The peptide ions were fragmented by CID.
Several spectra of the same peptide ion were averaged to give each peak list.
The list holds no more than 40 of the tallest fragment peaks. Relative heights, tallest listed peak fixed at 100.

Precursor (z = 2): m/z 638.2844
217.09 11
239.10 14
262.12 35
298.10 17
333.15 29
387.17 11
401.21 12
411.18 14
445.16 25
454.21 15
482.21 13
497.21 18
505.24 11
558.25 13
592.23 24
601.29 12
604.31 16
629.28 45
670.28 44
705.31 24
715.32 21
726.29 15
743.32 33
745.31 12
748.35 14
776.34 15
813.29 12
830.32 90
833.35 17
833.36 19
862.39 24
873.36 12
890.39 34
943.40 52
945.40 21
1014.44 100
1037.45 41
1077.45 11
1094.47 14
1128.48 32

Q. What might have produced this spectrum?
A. FNAIC[Carbamidomethyl]HFFGY [0.99]

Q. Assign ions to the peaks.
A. 239.10: y2, 262.12: b2, 298.10: int(C[Carbamidomethyl]H), 333.15: b3, 411.18: int(IC[Carbamidomethyl]H), 445.16: int(C[Carbamidomethyl]HF), 482.21: int(AIC[Carbamidomethyl]H), 592.23: int(C[Carbamidomethyl]HFF), 629.28: p-H2O++, 670.28: y5, 715.32: a6, 726.29: b6-NH3, 743.32: b6, 830.32: y6, 862.39: a7, 873.36: b7-NH3, 890.39: b7, 943.40: y7, 1014.44: y8, 1037.45: b8, 1077.45: b9-NH3, 1094.47: b9, 1128.48: y9

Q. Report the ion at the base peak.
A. m/z 1014.44 = y8; the last 8 residues (AICHFFGY), charge 1+.

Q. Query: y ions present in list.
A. y2, y5, y6, y7, y8 and y9.